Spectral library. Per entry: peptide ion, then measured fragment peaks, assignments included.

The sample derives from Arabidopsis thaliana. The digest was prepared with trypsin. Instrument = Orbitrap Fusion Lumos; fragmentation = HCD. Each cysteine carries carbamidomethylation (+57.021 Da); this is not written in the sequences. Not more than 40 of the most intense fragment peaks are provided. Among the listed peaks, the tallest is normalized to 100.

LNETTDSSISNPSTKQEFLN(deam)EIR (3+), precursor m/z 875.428
171.149 ; intensité 18
183.112 ; intensité 18
204.086 ; intensité 20
211.107 ; intensité 19 "b2-NH3"
228.134 ; intensité 80 "b2"
242.150 ; intensité 19
244.093 ; intensité 22 "internal-NE"
288.203 ; intensité 18 "y2"
339.203 ; intensité 16
340.150 ; intensité 16 "b3-NH3"
357.177 ; intensité 45 "b3"
417.246 ; intensité 46 "y3"
441.198 ; intensité 15 "b4-NH3"
458.225 ; intensité 15 "b4"
532.272 ; intensité 35 "y4"
645.357 ; intensité 19 "y5"
731.881 ; intensité 37 "y12 2+"
788.901 ; intensité 16 "y13 2+"
792.425 ; intensité 27 "y6"
832.418 ; intensité 50 "y14 2+"
863.753 ; intensité 19
869.757 ; intensité 18 "p-NH3 3+"
888.962 ; intensité 20 "y15 2+"
921.468 ; intensité 21 "y7"
932.478 ; intensité 41 "y16 2+"
975.994 ; intensité 57 "y17 2+"
1033.507 ; intensité 76 "y18 2+"
1049.526 ; intensité 25 "y8"
1075.525 ; intensité 17 "y19-NH3 2+"
1076.997 ; intensité 21
1077.495 ; intensité 60
1084.031 ; intensité 96 "y19 2+"
1126.046 ; intensité 19 "y20-NH3 2+"
1134.553 ; intensité 100 "y20 2+"
1190.572 ; intensité 27 "y21-NH3 2+"
1199.076 ; intensité 63 "y21 2+"
1213.073 ; intensité 29
1256.100 ; intensité 15 "y22 2+"
1256.599 ; intensité 31 "y22 2+ isotope"
1462.756 ; intensité 32 "y12"
Estimated confidence: 0.99